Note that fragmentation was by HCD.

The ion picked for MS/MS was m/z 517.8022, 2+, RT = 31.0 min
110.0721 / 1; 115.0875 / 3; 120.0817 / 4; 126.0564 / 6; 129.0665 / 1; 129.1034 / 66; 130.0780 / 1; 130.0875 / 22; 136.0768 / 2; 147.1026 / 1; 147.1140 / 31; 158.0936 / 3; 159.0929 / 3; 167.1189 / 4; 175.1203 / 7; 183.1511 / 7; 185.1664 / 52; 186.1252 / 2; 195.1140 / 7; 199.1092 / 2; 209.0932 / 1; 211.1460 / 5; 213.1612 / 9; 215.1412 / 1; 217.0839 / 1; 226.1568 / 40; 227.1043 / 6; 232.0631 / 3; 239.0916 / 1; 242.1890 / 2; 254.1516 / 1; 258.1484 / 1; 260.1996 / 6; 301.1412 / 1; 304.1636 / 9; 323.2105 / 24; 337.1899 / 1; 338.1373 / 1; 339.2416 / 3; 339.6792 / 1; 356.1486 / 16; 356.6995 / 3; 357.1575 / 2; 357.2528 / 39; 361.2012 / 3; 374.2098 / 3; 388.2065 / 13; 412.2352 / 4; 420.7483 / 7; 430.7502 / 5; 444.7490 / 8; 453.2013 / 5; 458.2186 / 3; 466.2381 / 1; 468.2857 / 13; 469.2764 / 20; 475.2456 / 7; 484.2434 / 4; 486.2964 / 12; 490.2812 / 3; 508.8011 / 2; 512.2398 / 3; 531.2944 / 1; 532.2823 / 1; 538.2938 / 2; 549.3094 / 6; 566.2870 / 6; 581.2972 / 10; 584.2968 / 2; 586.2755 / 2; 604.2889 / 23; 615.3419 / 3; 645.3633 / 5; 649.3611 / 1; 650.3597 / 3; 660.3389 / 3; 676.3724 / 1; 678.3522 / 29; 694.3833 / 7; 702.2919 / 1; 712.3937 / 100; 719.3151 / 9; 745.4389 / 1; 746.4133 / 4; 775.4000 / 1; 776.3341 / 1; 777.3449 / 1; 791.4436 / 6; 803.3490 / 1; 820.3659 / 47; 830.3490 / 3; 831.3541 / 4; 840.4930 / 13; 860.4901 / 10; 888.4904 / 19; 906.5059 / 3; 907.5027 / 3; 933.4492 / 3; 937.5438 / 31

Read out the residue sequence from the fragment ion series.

Neutral mass 1033.590 Da (precursor m/z 517.8022, 2+).

The y ions, taken from the C-terminus, build up from water plus a proton (19.018):
y1 147.1140: +128.0962 = K
y2 260.1996: +113.0856 = L/I
y3 357.2528: +97.0532 = P
y4 486.2964: +129.0436 = E
y5 615.3419: +129.0455 = E
y6 712.3937: +97.0518 = P
y7 840.4930: +128.0993 = K
y8 937.5438: +97.0508 = P
Last y ion to MH+: 97.05 = P

From a start of one proton (1.007), the b ions read from the N-terminal end:
b2 195.1140: +194.1067 = a mass that would fit P + P
b3 323.2105: +128.0965 = K
b5 549.3094: +226.0989 = a gap that fits E + P (order open)
b6 678.3522: +129.0428 = E
b7 775.4000: +97.0478 = P
b8 888.4904: +113.0904 = L/I
From the last b ion up to MH+ less water: 128.10 = K

Spectrum assigned to PPKPEEPLK (calc. 1033.581 Da). The ladders do not distinguish L from I.

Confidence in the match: confident
Marked peaks:
* 129.1034 = y1-H2O
* 130.0875 = y1-NH3
* 147.1140 = y1
* 167.1189 = a2
* 183.1511 = int(PL-CO)
* 195.1140 = b2
* 199.1092 = int(PE-CO)
* 209.0932 = int(PE-H2O)
* 211.1460 = int(PL)
* 226.1568 = int(PK)
* 227.1043 = int(PE)
* 242.1890 = y2-H2O
* 260.1996 = y2
* 323.2105 = b3
* 338.1373 = int(PEE-H2O)
* 339.2416 = y3-H2O
* 339.6792 = b6++
* 356.1486 = int(PEE)
* 356.6995 = y6++
* 357.2528 = y3
* 388.2065 = b7++
* 412.2352 = y7-NH3++
* 420.7483 = y7++
* 444.7490 = b8++
* 453.2013 = int(PEEP)
* 468.2857 = y4-H2O
* 469.2764 = y8++
* 484.2434 = int(KPEE)
* 486.2964 = y4
* 508.8011 = parent-H2O++
* 531.2944 = b5-H2O
* 532.2823 = b5-NH3
* 549.3094 = b5
* 566.2870 = int(PEEPL)
* 581.2972 = int(PKPEE)
* 615.3419 = y5
* 650.3597 = a6
* 660.3389 = b6-H2O
* 678.3522 = b6
* 694.3833 = y6-H2O
* 712.3937 = y6
* 775.4000 = b7
* 840.4930 = y7
* 860.4901 = a8
* 888.4904 = b8
* 937.5438 = y8